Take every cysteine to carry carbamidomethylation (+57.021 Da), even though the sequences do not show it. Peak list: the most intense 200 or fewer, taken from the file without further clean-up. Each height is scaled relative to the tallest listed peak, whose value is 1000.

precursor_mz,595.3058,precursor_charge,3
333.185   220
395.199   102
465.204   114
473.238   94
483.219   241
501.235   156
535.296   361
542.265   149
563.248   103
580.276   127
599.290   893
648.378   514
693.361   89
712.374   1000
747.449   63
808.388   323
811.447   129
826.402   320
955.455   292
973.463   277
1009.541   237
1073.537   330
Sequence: EEKNPIDFVLGFM(ox)TK
Confidence: very high
Alternatives: none close
Mods: oxidation on M13
Formula: C81H126N18O25S
Monoisotopic mass: 1782.8862 Da
Matched intensity: 87%
Bonds covered: 8 of 14
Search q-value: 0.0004
Stretches of unproven order: E1-N4, P5-I6, M13-K15
Matched peaks:
ion	m/z
y3	395.199
a4	473.238
b4-H2O	483.219
b4	501.235
y4	542.265
b5-H2O	580.276
y5	599.290
y6-CH4SO	648.378
b6-H2O	693.361
y6	712.374
y7-CH4SO	747.449
b7-H2O	808.388
y7	811.447
b7	826.402
b8-H2O	955.455
b8	973.463
y9-CH4SO	1009.541
y9	1073.537

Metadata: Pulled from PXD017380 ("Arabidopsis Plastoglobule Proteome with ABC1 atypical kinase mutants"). Derived from Arabidopsis thaliana. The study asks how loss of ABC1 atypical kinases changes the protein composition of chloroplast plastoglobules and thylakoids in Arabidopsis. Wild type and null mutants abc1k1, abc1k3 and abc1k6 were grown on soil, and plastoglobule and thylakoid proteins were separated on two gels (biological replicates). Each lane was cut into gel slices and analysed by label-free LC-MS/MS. The protease used was trypsin. The measurements were made on Q Exactive.